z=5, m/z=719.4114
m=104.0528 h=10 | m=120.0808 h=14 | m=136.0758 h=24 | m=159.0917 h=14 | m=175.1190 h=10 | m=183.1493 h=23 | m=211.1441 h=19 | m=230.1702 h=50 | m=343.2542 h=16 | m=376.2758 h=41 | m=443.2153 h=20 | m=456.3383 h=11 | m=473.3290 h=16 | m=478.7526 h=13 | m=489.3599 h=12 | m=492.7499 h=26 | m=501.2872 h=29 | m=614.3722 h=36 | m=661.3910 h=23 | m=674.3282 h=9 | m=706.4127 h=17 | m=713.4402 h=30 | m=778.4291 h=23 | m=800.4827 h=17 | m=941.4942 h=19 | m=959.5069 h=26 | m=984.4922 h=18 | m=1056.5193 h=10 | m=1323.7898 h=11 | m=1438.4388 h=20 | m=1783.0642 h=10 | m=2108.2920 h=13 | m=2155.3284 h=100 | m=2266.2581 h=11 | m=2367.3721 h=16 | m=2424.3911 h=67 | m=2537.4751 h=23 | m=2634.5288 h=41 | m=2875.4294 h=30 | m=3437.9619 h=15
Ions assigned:
376.28,y1+
661.39,y4+
2108.29,y13+
2367.37,y16+
2424.39,y17+
2537.48,y18+
2634.53,y19+
501.29,b3+
614.37,b4+
713.44,b5+
959.51,b7+
941.49,b7-H2O+
183.15,PL-CO internal
211.14,PL internal
104.05,immonium M
136.08,immonium Y
230.17,whole tag
Proposed sequence: [TMT6plex]-GVDIVMDPLGGSDTAK[TMT6plex]GYNLLK[TMT6plex]PMGK[TMT6plex], probability 0.90
Formula: C149[13C]16H274N34[15N]4O45S2
Monoisotopic mass: 3592.0180 Da
Precursor error: +0.7 ppm
Intensity explained: 53%
Protein match: Synaptic vesicle membrane protein VAT-1 homolog (VAT1, Q99536)
Taxon: Homo sapiens
Measured neutral mass: 3592.021 Da
Order taken from the database: G1-D3, M6-D7, G11-D13, T14-K22, P23-G25

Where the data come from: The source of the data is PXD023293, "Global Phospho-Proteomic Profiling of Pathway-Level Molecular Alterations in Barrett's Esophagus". This one is from Homo sapiens. The sample: material: esophageal biopsy; multiplexed: Barrett's esophagus, paired adjacent normal and non-Barrett's control biopsies. Digestion was done with trypsin. Mass spectrometer used: Q Exactive HF-X. Processing: isotope clusters collapsed and converted to charge 1; other peaks left as measured.